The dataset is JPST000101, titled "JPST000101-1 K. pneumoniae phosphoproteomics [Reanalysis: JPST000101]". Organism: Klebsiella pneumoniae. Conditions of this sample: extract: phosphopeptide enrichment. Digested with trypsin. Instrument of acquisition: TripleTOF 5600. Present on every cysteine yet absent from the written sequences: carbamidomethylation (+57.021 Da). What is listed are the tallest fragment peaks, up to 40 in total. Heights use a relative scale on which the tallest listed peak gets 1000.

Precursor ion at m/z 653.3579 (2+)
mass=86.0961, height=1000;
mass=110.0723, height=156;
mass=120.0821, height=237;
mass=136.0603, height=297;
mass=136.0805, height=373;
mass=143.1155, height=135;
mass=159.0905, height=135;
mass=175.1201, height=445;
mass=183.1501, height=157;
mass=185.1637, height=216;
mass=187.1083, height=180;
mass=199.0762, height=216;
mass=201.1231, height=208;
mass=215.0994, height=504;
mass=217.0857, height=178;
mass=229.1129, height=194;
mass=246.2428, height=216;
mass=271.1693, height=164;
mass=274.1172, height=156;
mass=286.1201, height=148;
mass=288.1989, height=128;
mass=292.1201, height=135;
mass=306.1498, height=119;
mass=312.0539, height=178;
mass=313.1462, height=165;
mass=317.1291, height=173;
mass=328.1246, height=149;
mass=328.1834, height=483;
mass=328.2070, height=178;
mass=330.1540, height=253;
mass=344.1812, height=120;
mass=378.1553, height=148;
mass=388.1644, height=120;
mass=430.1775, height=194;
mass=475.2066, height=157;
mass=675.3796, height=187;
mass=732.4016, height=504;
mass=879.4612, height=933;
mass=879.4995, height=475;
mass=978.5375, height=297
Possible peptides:
1. VDLVFGSNSVLR (prob. 0.90)
Formula: C58H96N16O18
Error: -5.8 ppm
Bond coverage: 7 of 11
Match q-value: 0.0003
Species: Klebsiella pneumoniae
Neutral mass: 1304.701 Da
Order not shown by the fragments: V1-D2, S7-V10
Peak annotations: 86.0961 is imm. L/I; 120.0821 is imm. F; 175.1201 is y1+; 187.1083 is a2+; 215.0994 is b2+; 288.1989 is y2+; 328.1834 is b3+; 675.3796 is y6+; 732.4016 is y7+; 879.4612 is y8+; 978.5375 is y9+